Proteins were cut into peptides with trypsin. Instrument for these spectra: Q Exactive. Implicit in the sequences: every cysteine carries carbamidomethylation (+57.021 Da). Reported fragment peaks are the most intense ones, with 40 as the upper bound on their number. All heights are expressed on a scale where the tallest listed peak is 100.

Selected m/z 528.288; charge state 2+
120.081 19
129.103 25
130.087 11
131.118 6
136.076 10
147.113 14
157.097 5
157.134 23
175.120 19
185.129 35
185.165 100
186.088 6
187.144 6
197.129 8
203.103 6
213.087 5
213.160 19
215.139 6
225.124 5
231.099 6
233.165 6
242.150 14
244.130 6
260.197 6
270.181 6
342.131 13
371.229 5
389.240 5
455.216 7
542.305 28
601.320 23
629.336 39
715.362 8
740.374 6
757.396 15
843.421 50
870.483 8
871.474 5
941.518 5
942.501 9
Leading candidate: LVGANPDEIK 99%
Mods: none
Molecular formula: C46H78N12O16
Theoretical neutral mass: 1054.5659 Da
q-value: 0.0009
Residues whose order the peaks leave open: L1-V2, P6-D7
Annotated peaks:
147.113: y1+
260.197: y2+
389.240: y3+
601.320: y5+
715.362: y6+
843.421: y8+
213.160: b2+
270.181: b3+
129.103: y1-H2O+
130.087: y1-NH3+
371.229: y3-H2O+
185.165: a2+
157.097: VG internal
186.088: AN internal
213.087: PD internal
342.131: PDE internal
455.216: PDEI internal
Looks chimeric with: IALQSPAGAAR, charge 2, m/z 527.80; its peaks: y1+ 175.120, b2+ 185.129, y6+ 542.305, y7+ 629.336, y8+ 757.396, y9+ 870.483, y10+ 941.518